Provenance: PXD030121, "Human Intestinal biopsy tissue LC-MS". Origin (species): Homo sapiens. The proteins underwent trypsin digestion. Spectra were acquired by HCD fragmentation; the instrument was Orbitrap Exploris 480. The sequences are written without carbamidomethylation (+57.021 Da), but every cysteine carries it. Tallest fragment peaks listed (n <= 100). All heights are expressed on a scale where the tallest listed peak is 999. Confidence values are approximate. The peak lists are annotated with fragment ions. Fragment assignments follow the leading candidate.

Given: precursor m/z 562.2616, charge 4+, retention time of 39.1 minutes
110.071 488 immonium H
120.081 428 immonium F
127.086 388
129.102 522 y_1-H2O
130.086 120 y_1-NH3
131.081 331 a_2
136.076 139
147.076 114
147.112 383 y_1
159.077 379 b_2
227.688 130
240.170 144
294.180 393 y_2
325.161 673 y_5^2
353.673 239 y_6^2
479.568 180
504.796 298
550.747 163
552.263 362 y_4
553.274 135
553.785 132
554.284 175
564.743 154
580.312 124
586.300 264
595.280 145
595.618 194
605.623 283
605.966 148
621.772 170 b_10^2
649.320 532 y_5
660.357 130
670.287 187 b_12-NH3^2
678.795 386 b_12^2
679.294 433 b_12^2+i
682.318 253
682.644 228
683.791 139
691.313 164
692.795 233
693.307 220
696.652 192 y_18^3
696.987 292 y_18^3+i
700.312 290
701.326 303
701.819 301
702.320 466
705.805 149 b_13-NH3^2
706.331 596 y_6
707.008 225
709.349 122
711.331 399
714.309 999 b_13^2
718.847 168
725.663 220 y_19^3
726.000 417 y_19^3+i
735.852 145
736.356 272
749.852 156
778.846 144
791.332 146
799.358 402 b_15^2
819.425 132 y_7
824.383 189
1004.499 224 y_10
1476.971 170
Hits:
1) ASFNHFDK[Carbamyl]DHGGALGPEEFK (confidence 0.75)
Observed mass: 2245.017 Da